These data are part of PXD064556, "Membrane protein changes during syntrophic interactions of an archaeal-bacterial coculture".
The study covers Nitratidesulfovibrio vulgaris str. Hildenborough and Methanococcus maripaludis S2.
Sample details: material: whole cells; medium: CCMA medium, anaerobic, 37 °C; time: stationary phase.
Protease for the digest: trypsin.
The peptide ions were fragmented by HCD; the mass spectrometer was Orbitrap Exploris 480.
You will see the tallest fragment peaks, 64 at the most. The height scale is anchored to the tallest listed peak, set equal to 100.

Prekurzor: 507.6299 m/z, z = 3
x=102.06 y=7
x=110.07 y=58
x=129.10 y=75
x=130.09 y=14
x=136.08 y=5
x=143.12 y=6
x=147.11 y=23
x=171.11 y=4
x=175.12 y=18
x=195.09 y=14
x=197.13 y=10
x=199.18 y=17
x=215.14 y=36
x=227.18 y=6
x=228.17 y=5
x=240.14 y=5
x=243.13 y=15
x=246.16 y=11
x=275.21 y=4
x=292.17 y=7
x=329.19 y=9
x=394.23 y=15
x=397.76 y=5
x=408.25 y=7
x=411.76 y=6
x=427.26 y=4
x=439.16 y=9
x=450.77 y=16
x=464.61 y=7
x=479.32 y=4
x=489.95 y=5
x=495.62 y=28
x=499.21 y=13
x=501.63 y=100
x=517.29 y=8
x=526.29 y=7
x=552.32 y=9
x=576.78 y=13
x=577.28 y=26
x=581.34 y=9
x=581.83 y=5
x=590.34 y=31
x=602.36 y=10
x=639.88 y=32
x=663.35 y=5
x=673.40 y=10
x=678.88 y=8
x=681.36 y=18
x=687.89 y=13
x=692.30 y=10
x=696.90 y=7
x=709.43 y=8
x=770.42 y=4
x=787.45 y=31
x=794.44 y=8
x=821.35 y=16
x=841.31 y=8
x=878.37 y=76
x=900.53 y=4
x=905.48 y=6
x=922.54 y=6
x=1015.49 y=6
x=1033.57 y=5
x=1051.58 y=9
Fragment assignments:
147.11  y1
275.21  y2
552.32  y4
681.36  y5
794.44  y6
922.54  y7
1051.58  y8
526.29  y8^2
590.34  y9^2
639.88  y10^2
464.61  y11^3
243.13  b2
687.89  b11^2
129.10  y1-H2O
130.09  y1-NH3
663.35  y5-H2O
1033.57  y8-H2O
517.29  y8-H2O^2
581.83  y9-NH3^2
581.34  b5-H2O
709.43  b6-H2O
411.76  b7-H2O^2
678.88  b11-H2O^2
102.06  a1
215.14  a2
501.63  prec-H2O^3
228.17  internal VK
292.17  internal YK
136.08  immonium Y
First choice: ELVKEKIENYKK
Certainty: 99%
Modifications: none
Explained intensity: 50%
From protein: Phosphosulfolactate synthase (comA, Q6M0J7)
Residues: 39-50
Neutral mass: 1519.868 Da
Further peaks fit a co-eluting peptide: HGEDWTDR, 2+, precursor 508.22. Ions: y1 175.12, b2 195.09, b4 439.16, y4 577.28, y5 692.30, y6 821.35, b7 841.31, y7 878.37